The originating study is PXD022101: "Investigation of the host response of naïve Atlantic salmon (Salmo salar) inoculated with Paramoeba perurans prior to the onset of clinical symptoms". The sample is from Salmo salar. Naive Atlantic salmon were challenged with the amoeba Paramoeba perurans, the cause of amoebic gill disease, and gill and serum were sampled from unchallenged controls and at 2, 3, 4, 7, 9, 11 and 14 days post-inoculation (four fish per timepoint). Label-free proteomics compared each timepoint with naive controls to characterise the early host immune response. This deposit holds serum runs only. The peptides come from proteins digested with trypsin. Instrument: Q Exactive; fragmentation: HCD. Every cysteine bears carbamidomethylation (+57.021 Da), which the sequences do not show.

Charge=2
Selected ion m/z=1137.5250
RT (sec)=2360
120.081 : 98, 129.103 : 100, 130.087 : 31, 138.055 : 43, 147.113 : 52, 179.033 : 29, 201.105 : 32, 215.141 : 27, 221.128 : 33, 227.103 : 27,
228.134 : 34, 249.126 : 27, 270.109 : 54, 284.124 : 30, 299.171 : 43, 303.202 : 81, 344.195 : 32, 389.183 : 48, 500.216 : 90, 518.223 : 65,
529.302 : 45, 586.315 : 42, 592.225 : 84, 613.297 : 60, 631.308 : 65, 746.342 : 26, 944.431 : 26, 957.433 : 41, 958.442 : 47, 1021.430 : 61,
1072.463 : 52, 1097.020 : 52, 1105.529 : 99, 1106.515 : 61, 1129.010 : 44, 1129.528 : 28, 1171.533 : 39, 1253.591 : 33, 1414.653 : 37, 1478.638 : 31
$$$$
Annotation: 147.11 = y(1) +K; 303.20 = y(3) +GV; 529.30 = y(5) +PE; 586.32 = y(6) +G; 746.34 = y(7) +C; 1021.43 = y(10) +AGM(ox); 1478.64 = y(14); 1253.59 = b(11); 129.10 = y(1)-H2O; 130.09 = y(1)-NH3; 957.43 = y(10)-CH4SO; 1072.46 = y(11)-CH4SO; 1171.53 = y(12)-CH4SO; 1414.65 = y(14)-CH4SO; 270.11 = b(3)-H2O; 518.22 = b(5)-H2O; 631.31 = b(6)-H2O; 1129.01 = p-NH3^2; 284.12 = GPE internal; 120.08 = immonium F; 958.44 = y(10)-CH4SO+i
Potential peptides:
#1 EGTFTLFDKVDAGM(ox)CGPEGVK (90%)
Modified residues: oxidation on M14
Chemical formula: C98H152N24O34S2
Calculated mass: 2273.0344 Da
Share of listed intensity explained: 55%
Bonds covered: 7 of 20
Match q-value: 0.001
Protein match: Hemopexin (hpxa, A0A1S3PQV6)
Organism: Salmo salar
Precursor neutral mass: 2273.035 Da
Order not shown by the fragments: E1-F7, D8-D11, A12-M14, P17-E18, G19-V20